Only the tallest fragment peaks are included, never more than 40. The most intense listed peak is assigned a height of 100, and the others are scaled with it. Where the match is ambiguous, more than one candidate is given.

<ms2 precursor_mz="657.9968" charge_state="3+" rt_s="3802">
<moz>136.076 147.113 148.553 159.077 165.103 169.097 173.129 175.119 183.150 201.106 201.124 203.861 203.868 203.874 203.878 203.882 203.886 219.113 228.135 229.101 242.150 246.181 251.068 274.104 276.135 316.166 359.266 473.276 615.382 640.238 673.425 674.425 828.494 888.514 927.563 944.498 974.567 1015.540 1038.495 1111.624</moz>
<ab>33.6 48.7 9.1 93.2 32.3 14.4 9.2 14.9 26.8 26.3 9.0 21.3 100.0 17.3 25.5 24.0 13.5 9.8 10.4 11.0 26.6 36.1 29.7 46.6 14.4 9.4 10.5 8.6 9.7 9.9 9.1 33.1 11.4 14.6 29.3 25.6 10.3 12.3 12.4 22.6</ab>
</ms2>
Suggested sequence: TGDADSSNIHSNVPAFLVK - fairly confident, 90%
Formula: C85H134N24O30
Theoretical neutral mass: 1970.9698 Da
Precursor error: -0.6 ppm
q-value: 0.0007
Neutral mass: 1970.969 Da
Order not fixed by the main ion series: T1-G2, A4-I9, S11-V13, P14-F16
Ions assigned: y1 (147.113), y2 (246.181), y3 (359.266), y6 (674.425), y9 (974.567), y10 (1111.624), b2 (159.077), b3 (274.104), PAF internal (316.166)

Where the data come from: The peptides come from proteins digested with trypsin. Instrument = Q Exactive.